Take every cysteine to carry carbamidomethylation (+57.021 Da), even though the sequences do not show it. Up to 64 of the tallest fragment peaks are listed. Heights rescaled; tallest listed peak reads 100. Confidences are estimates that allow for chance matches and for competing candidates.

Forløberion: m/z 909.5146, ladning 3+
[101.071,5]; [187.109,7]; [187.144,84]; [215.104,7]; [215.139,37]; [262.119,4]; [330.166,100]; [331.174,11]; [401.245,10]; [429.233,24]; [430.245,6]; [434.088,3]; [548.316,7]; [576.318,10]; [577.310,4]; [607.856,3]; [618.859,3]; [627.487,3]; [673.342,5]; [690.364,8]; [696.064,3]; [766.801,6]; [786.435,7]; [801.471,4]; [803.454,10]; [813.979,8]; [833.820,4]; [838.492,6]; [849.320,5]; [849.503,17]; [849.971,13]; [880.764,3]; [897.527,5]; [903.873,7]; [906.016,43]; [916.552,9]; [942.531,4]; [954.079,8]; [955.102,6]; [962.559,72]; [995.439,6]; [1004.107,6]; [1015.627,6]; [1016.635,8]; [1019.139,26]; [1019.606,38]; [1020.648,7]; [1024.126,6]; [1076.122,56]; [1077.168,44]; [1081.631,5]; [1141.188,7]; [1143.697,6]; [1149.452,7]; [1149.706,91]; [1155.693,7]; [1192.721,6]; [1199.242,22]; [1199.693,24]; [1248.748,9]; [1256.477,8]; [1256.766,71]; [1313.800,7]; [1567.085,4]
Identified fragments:
Q immonium 101.071
a2 187.144
b2 215.139
b3 330.166
b4 429.233
b16^2 906.016
y17^2 962.559
y19^2 1076.122
Peptide: TLDVFNIILARQQAQVEVIRSGQK
Confidence in the match: 90%
Also possible: none found
Modifications: none; Chemical formula: C120H204N36O36; Mass error: -0.7 ppm; Bond coverage: 6 of 23; Protein: Intermembrane lipid transfer protein VPS13C (VPS13C, Q709C8); Protein positions: 435-458; Organism: Homo sapiens; Order not shown by the fragments: T1-L2, N6-I7, I8-V16, E17-K24

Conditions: The sample was sourced from Homo sapiens. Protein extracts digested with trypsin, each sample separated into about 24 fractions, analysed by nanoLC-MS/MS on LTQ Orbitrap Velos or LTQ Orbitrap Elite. Protease used: trypsin. How were the ions fragmented? By HCD.